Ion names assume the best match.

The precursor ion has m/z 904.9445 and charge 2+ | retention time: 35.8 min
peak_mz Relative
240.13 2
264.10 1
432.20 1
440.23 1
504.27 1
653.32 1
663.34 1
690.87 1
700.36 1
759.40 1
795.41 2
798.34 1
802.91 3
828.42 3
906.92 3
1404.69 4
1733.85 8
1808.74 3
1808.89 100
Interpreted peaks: 504.27 -> y5+ | 795.41 -> y7+ | 828.42 -> b7+ | 653.32 -> b11++ | 1404.69 -> b12+ | 802.91 -> b14++ | 1733.85 -> b15+ | 240.13 -> b2-NH3+ | 1808.89 -> p+
Proposed peptide: (cam)-KAAEEIEADKYVSIEG - very low

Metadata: The protease here was trypsin.